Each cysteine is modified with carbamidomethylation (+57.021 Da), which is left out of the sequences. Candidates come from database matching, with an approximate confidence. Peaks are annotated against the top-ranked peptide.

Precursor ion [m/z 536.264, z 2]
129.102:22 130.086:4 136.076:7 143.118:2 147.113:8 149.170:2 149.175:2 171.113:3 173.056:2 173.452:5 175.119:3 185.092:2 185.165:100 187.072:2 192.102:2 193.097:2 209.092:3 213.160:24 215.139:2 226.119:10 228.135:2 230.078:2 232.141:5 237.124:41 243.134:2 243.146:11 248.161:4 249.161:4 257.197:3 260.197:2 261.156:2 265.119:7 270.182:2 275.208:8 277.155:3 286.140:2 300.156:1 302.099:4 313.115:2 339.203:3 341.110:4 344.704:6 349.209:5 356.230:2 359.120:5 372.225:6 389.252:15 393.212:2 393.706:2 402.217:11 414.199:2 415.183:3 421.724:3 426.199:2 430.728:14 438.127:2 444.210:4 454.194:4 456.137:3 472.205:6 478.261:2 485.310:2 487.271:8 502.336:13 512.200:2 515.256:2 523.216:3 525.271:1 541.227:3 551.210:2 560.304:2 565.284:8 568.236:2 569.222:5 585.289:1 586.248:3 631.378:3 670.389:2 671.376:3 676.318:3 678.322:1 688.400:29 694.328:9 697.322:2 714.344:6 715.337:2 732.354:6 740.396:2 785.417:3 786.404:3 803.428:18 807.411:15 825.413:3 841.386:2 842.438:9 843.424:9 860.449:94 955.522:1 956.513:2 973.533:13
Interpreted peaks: y_1-18 129.102, y_1-17 130.086, immonium Y 136.076, y_1 147.113, a_2 237.124, y_2 248.161, b_2 265.119, y_3 349.209, y_5 565.284, y_6-18 676.318, y_6 694.328, y_7 807.411
Top candidate: TYIESETTK (70%) / TYLESETTK (30%)
I/L variants: identical fragment masses.

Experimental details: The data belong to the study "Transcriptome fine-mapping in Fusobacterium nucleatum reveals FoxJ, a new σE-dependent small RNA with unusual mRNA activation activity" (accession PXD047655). Sample source (organism): Fusobacterium nucleatum subsp. nucleatum ATCC 23726. The sample: strain: ATCC 23726; material: cells; genome: NZ_CP028109.1. Enzymatic digestion was performed using trypsin. The spectra come from Orbitrap Fusion, and fragmentation was by HCD.